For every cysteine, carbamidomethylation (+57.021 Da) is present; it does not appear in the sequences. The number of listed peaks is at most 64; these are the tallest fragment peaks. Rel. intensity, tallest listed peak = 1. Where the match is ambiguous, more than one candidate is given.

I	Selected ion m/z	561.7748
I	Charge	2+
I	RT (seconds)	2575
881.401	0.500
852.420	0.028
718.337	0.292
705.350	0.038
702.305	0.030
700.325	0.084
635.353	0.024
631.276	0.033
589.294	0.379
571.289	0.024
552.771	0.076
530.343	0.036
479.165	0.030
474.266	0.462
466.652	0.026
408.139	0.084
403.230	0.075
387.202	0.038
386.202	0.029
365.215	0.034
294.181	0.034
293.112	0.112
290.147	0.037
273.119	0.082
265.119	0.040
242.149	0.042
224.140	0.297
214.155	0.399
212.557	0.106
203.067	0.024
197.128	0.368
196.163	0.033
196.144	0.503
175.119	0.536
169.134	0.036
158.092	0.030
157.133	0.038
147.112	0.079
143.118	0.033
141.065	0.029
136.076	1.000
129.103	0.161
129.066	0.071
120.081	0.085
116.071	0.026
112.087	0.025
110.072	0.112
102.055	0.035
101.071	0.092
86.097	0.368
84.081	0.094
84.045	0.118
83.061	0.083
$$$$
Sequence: QLYEDALDR
Estimated confidence: very high, 99%
Molecular formula: C48H75N13O18
Theoretical neutral mass: 1121.5353 Da
Precursor mass error: -0.2 ppm
Backbone bonds with an ion: 7 of 8
Measured neutral mass: 1121.535 Da
Order not shown by the fragments: Q1-L2
Matched peaks: 84.045 -> imm. E-H2O, 86.097 -> imm. L/I, 101.071 -> a1, 102.055 -> imm. E, 112.087 -> imm. R-NH3, 136.076 -> imm. Y, 158.092 -> y1-NH3, 175.119 -> y1, 214.155 -> a2, 224.140 -> b2-H2O, 242.149 -> b2, 265.119 -> int. YE-CO, 273.119 -> y2-NH3, 290.147 -> y2, 293.112 -> int. YE, 386.202 -> y3-NH3, 387.202 -> b3-H2O, 403.230 -> y3, 408.139 -> int. YED, 474.266 -> y4, 552.771 -> p-H2O^2, 571.289 -> y5-H2O, 589.294 -> y5, 631.276 -> b5-H2O, 700.325 -> y6-H2O, 702.305 -> b6-H2O, 718.337 -> y6, 881.401 -> y7

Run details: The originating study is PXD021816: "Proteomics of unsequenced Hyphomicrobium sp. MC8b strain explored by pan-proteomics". The sample was obtained from Hyphomicrobium sp. MC8b. Conditions of this sample: strain: MC8b; material: cells; medium: mineral minimal medium; time: exponential phase; genome: PRJEB40967. Enzyme used for proteolysis: trypsin. Note that the instrument was Q Exactive HF.